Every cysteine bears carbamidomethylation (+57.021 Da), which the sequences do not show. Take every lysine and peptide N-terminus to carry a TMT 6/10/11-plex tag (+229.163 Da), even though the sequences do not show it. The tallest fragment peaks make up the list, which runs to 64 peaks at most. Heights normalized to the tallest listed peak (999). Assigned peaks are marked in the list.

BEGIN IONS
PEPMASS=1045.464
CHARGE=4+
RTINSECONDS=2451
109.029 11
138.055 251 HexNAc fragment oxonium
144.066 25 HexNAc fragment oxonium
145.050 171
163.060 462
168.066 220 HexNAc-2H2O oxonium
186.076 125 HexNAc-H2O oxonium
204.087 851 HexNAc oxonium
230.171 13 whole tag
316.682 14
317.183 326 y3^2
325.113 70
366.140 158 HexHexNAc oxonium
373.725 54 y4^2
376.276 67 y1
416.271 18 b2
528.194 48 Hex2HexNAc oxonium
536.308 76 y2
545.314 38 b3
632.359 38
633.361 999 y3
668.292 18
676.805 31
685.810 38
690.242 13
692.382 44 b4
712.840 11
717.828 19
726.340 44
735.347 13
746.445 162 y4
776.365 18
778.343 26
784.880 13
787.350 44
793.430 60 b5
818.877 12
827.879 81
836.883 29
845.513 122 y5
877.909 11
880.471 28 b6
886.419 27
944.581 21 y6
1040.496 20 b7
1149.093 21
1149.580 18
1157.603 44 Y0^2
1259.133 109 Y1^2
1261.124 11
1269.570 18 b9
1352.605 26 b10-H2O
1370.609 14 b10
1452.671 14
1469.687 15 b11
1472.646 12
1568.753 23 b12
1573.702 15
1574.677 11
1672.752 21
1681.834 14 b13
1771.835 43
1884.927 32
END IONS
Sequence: SVEFTSCN[Glycan:HexNAc2Hex9]DTVVIPCK, 0.90
Matched intensity: 74% | Cleavages seen: 13 of 15 | Protein: Leukocyte surface antigen CD47 (Cd47, P97829) | Protein positions: 27-42 | Species: Rattus norvegicus | Measured neutral mass: 4177.827 Da | Order not shown by the fragments: S1-V2, N8-D9

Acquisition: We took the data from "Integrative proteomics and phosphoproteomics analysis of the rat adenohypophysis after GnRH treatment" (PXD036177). The analysed material came from Rattus norvegicus. Conditions of this sample: material: adenohypophysis; multiplexed conditions: negative control and GnRH (gonadorelin) treated. The protease used was trypsin. Fragmentation was carried out by HCD, with Q Exactive HF as the instrument.